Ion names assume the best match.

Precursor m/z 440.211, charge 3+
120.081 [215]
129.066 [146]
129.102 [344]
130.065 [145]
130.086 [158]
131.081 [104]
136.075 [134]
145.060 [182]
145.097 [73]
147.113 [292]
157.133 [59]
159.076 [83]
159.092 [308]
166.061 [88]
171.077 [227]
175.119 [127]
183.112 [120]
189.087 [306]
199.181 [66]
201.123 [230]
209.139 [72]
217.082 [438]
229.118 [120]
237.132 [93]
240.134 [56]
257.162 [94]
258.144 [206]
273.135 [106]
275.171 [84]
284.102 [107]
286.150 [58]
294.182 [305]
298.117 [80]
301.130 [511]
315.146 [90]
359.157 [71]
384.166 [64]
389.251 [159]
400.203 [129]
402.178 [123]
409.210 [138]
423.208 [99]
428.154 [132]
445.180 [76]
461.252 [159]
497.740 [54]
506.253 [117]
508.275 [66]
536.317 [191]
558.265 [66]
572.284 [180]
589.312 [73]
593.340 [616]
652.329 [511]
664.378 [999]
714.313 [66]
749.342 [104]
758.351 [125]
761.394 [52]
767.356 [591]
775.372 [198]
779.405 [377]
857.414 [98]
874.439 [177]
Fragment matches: y1 at 147.113 | y2 at 275.171 | y3 at 461.252 | y4 at 589.312 | y6 at 775.372 | y7 at 874.439 | y8²⁺ at 506.253 | b1 at 145.060 | b3 at 445.180 | y1-H2O at 129.102 | y1-NH3 at 130.086 | y2-H2O at 257.162 | y2-NH3 at 258.144 | y4-NH3 at 572.284 | y6-NH3 at 758.351 | y7-NH3 at 857.414 | y8-NH3²⁺ at 497.740 | Imm-Y at 136.075 | Imm-W at 159.092
Likeliest peptide: [Carbamyl]-TYHVGEQWQK, 0.85
Modified residues: carbamylation on the N-terminus
Elemental formula: C59H83N17O18
Explained intensity: 26%
Bond coverage: 8 of 9
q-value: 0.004
Protein: Fibronectin (FN1, P02751)
Species: Homo sapiens

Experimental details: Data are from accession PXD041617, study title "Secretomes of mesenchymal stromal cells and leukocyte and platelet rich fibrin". The sample under study is from Homo sapiens. Conditions of this sample: material: L-PRF conditioned medium; extract: conditioned medium, 3 kDa ultrafiltration. The digestion used trypsin. Mass spectrometer LTQ Orbitrap Elite, fragmentation HCD.